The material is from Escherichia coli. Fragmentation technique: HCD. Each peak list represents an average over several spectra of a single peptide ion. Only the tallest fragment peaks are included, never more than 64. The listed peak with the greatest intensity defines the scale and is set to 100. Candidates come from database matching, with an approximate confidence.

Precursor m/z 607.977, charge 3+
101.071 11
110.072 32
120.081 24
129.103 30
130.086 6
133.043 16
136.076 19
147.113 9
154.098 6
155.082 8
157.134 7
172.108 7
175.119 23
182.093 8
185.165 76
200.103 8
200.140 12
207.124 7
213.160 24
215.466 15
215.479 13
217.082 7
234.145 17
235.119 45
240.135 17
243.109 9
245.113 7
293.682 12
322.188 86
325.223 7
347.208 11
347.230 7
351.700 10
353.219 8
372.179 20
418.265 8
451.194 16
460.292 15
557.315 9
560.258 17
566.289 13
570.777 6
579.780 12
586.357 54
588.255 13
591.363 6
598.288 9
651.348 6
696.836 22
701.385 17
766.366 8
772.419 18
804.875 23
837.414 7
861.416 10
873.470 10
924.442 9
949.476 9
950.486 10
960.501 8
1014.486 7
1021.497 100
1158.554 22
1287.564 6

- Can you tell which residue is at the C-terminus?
  Lysine (K).

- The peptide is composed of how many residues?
  Number of residues: 17.

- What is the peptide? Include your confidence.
  KAFLNQC[Carbamidomethyl]STADPAAISK
Probability: 99%

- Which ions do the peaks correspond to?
  y1 +K 147.113; y2 +S 234.145; y3 +I 347.230; y4 +A 418.265; y6 +PA 586.357; y6++ 293.682; y7 +D 701.385; y8 +A 772.419; y9 +T 873.470; y10 +S 960.501; b2 +KA 200.140; b3 +F 347.208; b4 +L 460.292; b6++ +NQ 351.700; y1-H2O 129.103; y1-NH3 130.086; b5-NH3 557.315; PAA internal 240.135; PAAI internal 353.219; imm(Q) 101.071; imm(F) 120.081; imm(C(cam)) 133.043

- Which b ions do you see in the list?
  b2, b3, b4 and b6.

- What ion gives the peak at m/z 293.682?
  For m/z 293.682, the assignment is y6++: the last 6 residues (PAAISK), charge 2+.

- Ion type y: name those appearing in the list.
  y1, y2, y3, y4, y6, y7, y8, y9 and y10.